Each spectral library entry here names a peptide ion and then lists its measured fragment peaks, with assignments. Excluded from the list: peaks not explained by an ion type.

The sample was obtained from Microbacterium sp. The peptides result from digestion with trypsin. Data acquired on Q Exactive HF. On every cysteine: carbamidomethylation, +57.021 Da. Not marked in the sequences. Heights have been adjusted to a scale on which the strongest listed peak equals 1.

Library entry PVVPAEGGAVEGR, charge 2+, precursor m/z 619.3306
<pre>
141.103 <0.06> (int. PA-CO)
158.093 <0.01> (y1-NH3)
169.097 <0.07> (int. PA)
169.134 <0.46> (a2)
175.119 <0.06> (y1)
197.129 <1.00> (b2)
232.141 <0.06> (y2)
296.198 <0.17> (b3)
298.140 <0.02> (int. PAE)
645.333 <0.11> (y7)
774.375 <0.07> (y8)
845.415 <0.05> (y9)
925.445 <0.02> (y10-NH3)
942.465 <0.77> (y10)
1041.533 <0.12> (y11)
1140.606 <0.02> (y12)
</pre>
Confidence in the match: 99%

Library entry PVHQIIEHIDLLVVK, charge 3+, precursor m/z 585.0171
<pre>
129.102 <0.85> (y1-H2O)
130.086 <0.76> (y1-NH3)
147.113 <0.92> (y1)
169.133 <1.00> (a2)
197.128 <0.27> (b2)
228.171 <0.10> (y2-H2O)
246.181 <0.55> (y2)
334.187 <0.16> (b3)
342.201 <0.24> (int. IDL)
345.249 <0.13> (y3)
379.209 <0.11> (int. HQI)
441.270 <0.11> (int. DLLV)
462.247 <0.13> (b4)
571.417 <0.10> (y5)
575.330 <0.19> (b5)
591.817 <0.10> (b10^2+)
686.447 <0.29> (y6)
799.535 <0.20> (y7)
817.455 <0.19> (b7)
936.579 <0.09> (y8)
</pre>
Confidence in the match: 99%